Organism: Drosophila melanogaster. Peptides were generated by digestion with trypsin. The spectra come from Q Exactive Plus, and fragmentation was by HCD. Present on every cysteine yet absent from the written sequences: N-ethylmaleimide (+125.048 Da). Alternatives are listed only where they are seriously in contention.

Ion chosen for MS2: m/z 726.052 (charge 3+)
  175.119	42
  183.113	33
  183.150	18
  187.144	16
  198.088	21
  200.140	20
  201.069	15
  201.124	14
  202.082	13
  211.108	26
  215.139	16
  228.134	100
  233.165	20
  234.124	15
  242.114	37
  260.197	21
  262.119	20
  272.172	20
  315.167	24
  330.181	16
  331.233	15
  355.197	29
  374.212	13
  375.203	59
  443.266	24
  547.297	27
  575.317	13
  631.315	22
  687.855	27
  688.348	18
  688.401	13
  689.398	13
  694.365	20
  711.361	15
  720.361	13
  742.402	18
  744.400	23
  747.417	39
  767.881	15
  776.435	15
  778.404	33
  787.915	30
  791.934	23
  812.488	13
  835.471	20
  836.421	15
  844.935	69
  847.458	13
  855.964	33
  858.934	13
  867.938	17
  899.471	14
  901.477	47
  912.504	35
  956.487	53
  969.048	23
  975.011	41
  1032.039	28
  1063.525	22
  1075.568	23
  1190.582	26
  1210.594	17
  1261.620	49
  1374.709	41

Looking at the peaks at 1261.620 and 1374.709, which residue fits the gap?
That is a gap of 113.089, so it matches leucine or isoleucine (L/I) (residue mass 113.084).

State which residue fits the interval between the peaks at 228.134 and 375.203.
The gap is 147.069, which matches phenylalanine (F), residue mass 147.068.

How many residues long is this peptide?
19 residues.

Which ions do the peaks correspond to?
b2+ 228.134 | y15++ 844.935 | b3+ 375.203 | y11+ 1261.620 | y16++ 901.477 | y17++ 975.011 | y12+ 1374.709 | SI-H2O internal 183.113 | y14++ 787.915 | y18++ 1032.039 | y12++ 687.855 | b2-NH3+ 211.108 | y10+ 1190.582 | LNS internal 315.167 | y13++ 744.400 | y11++ 631.315 | y2+ 260.197 | a2+ 200.140 | NF internal 262.119 | y15-NH3++ 836.421 | NF-CO internal 234.124 | y3+ 331.233 | SI internal 201.124 | NS internal 202.082 | y6+ 688.401

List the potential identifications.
{"INFLNSIIADMQQKNDALK": "99%"}